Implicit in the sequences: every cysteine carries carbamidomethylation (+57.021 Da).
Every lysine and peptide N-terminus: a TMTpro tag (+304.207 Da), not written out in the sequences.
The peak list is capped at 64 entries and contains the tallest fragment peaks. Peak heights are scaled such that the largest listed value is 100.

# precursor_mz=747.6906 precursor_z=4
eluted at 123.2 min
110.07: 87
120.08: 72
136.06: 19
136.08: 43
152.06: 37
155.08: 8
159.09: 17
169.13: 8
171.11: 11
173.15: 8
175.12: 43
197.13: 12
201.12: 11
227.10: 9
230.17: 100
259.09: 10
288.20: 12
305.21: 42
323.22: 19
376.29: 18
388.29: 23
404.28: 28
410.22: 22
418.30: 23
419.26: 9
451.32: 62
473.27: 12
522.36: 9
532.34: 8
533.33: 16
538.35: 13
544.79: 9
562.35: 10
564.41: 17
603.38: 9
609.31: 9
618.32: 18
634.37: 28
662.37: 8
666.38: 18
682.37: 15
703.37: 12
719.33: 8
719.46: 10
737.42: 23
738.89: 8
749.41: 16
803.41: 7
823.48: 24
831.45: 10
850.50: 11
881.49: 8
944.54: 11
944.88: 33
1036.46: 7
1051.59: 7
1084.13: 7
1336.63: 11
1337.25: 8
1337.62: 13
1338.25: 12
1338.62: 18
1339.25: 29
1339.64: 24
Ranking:
#1 VFDAIMNFKKEETAK | almost certain, 99%
Mods: only the fixed ones
Formula: C112[13C]28H227N23[15N]8O36S
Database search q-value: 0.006
Source protein: Elongation factor 2 (EEF2, P13639)
Residues: 300-314
Order not shown by the fragments: F2-D3, M6-K10, E11-T13
Labelled peaks: 120.08 F immonium; 451.32 y1; 305.21 cleaved tag; 404.28 b1; 737.42 b4; 666.38 b3; 376.29 a1; 850.50 b5; 522.36 y2; 881.49 y5

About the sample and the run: Species: Homo sapiens. The peptides come from proteins digested with trypsin. Setup: Orbitrap Exploris 480, HCD.